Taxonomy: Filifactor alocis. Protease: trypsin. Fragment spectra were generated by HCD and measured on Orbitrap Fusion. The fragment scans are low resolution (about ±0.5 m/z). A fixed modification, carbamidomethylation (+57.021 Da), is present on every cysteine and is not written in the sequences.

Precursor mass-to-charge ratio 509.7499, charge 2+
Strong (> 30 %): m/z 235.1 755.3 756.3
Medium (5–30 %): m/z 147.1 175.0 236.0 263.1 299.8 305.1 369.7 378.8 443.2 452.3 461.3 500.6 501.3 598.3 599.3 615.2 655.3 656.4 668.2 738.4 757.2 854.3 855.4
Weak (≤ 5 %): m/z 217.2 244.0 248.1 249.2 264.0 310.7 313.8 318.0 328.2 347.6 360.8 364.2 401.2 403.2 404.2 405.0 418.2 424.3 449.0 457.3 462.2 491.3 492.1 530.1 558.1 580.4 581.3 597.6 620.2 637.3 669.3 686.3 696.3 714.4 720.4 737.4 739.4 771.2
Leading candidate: DFTGHGVGTK - very strong
Modifications: none
Calculated mass: 1017.4880 Da
Mass error: -2.7 ppm
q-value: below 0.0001
Measured neutral mass: 1017.485 Da
Residues the ladder does not order: none
Ions assigned:
235.1: a2
756.3: y8
378.8: y8^2+
655.3: y7
263.1: b2
757.2: y8 isotope
461.3: y5
452.3: y9^2+
598.3: y6
500.6: precursor-18^2+
147.1: y1
369.7: y8-18^2+
305.1: y3
656.4: y7 isotope
854.3: b9-18
738.4: y8-18
615.2: b6
599.3: y6 isotope
581.3: y6-17
530.1: a5
771.2: b8
714.4: b7
462.2: y5 isotope
403.2: b4-18
404.2: y4
686.3: a7
364.2: b3
558.1: b5
248.1: y2
637.3: y7-18
696.3: b7-18